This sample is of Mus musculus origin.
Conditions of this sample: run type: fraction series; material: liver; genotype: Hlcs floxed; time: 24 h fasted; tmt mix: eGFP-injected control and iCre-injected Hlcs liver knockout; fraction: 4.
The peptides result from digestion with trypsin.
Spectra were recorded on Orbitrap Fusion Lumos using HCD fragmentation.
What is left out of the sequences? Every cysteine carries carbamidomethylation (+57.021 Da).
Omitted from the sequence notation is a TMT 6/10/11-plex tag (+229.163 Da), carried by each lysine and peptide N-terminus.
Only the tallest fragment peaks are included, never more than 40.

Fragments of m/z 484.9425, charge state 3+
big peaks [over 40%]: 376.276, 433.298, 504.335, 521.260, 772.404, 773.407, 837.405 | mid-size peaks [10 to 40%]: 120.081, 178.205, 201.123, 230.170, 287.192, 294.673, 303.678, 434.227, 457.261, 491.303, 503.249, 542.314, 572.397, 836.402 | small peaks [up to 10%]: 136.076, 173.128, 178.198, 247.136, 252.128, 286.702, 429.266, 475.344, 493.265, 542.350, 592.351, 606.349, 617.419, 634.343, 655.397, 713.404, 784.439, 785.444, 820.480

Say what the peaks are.
376.28 is y1, 433.30 is y2, 504.34 is y3, 617.42 is y4, 287.19 is b1, 434.23 is b2, 521.26 is b3, 634.34 is b4, 836.40 is b6, 457.26 is b3-CH4SO, 503.25 is b3-H2O, 772.40 is b6-CH4SO, 493.27 is a3, 606.35 is a4, 173.13 is SI-CO internal, 201.12 is SI internal, 230.17 is tag ion

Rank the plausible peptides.
  GM(+15.99)SISDLAGK (confidence 99%)

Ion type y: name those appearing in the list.
y1, y2, y3 and y4.